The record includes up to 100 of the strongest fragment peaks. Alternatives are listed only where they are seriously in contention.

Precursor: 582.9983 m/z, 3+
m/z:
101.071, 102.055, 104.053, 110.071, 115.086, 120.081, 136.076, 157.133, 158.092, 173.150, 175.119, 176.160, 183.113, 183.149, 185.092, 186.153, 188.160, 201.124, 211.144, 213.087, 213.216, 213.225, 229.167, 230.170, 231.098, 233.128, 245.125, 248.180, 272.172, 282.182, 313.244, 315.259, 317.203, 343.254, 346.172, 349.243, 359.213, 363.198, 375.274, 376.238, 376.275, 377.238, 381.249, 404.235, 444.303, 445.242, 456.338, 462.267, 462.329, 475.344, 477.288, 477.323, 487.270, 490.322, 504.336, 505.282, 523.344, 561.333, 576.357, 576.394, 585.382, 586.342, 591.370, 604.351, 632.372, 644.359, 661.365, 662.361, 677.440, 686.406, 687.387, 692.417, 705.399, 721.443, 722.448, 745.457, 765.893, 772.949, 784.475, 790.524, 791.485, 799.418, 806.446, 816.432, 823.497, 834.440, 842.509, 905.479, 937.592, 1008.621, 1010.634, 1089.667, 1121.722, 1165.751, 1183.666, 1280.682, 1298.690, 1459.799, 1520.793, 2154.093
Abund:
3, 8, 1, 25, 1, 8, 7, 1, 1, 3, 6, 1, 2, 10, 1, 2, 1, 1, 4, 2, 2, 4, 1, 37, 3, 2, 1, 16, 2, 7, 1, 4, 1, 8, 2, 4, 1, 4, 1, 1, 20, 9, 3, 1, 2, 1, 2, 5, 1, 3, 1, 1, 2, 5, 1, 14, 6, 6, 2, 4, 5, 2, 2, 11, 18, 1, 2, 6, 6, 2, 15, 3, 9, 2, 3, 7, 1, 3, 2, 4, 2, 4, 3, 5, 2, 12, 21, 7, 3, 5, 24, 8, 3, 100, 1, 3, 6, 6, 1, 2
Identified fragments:
- 175.119: y1 +R
- 363.198: y3 +TS
- 462.267: y4 +V
- 561.333: y5 +V
- 632.372: y6 +A
- 745.457: y7 +I
- 842.509: y8 +P
- 317.203: b1 +(tmt)-S
- 404.235: b2 +S
- 505.282: b3 +T
- 604.351: b4 +V
- 705.399: b5 +T
- 834.440: b6 +E
- 905.479: b7 +A
- 158.092: y1-NH3
- 245.125: y2-NH3
- 346.172: y3-NH3
- 445.242: y4-NH3
- 487.270: b3-H2O
- 586.342: b4-H2O
- 687.387: b5-H2O
- 816.432: b6-H2O
- 376.238: a2
- 477.288: a3
- 576.357: a4
- 806.446: a6
- 282.182: int API
- 381.249: int PIAV
- 102.055: immonium E
- 230.170: tag ion
Candidate sequences:
#1 (tmt)-SSTVTEAPIAVVTSR, probability 99%
Molecular formula: C72[13C]4H132N19[15N]O26
Matched intensity: 35%
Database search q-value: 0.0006
From protein: Serine/threonine-protein kinase Nek9 (NEK9, Q8TD19)
Residues: 331-345
Taxon: Homo sapiens
Measured neutral mass: 1745.973 Da

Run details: In terms of species, the sample is from Homo sapiens. Recorded for this sample: material: esophageal biopsy; multiplexed: Barrett's esophagus, paired adjacent normal and non-Barrett's control biopsies. Cleavage enzyme: trypsin. Spectra were acquired on Q Exactive HF-X. These are deconvoluted peaks, so an ion of higher charge, the precursor included, can appear at its 1+ m/z.